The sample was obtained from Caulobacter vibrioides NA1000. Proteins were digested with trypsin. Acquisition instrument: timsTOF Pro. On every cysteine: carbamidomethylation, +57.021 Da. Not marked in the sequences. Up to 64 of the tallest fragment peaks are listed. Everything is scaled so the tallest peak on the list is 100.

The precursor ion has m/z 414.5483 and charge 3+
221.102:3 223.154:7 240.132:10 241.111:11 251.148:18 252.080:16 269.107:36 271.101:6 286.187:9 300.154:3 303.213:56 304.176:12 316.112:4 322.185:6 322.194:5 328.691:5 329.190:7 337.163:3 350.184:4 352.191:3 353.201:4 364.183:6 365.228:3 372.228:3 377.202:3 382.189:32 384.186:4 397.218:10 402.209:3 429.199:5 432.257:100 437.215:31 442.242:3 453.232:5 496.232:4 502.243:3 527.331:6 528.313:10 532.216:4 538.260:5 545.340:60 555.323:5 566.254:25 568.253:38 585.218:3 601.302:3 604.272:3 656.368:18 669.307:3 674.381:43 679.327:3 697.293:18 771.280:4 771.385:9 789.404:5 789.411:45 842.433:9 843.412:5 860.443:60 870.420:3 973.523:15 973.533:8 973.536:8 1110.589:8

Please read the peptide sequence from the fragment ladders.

The precursor at m/z 414.5483 with charge 3+ has a neutral mass of 1240.623 Da.

y ladder, starting at 19.018 for water plus a proton, read from the C-terminus:
y2 303.213: +284.195 = a gap consistent with K + R
y3 432.257: +129.044 = E
y4 545.340: +113.083 = L/I
y5 674.381: +129.041 = E
y6 789.411: +115.030 = D
y7 860.443: +71.032 = A
y8 973.533: +113.090 = L/I
y9 1110.589: +137.056 = H
From the last y ion to the whole peptide (MH+): 131.04 = M

b-ion ladder, read starting at the N-terminus, from a single proton (1.007):
b2 269.107: +268.100 = a gap consistent with H + M
b3 382.189: +113.082 = L/I
b4 453.232: +71.043 = A
b5 568.253: +115.021 = D
b6 697.293: +129.040 = E

Partial sequence: MHLADELE[284.195 Da]. Read L as L or I.

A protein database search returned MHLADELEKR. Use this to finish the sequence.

284.195: KR, 284.196 by calculation
Peptide mass: 1240.623 Da (calculated).

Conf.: 99%
Fragment matches:
223.154	internal HL-CO
241.111	a2
251.148	internal HL
269.107	b2
286.187	y2-NH3
300.154	internal LAD
303.213	y2
316.112	internal ADE
322.185	internal HLA
328.691	y5-H2O^2
364.183	b3-H2O
382.189	b3
429.199	internal LADE
432.257	y3
437.215	internal HLAD
453.232	b4
527.331	y4-H2O
528.313	y4-NH3
545.340	y4
568.253	b5
656.368	y5-H2O
674.381	y5
697.293	b6
771.385	y6-H2O
789.411	y6
842.433	y7-H2O
843.412	y7-NH3
860.443	y7
973.533	y8
1110.589	y9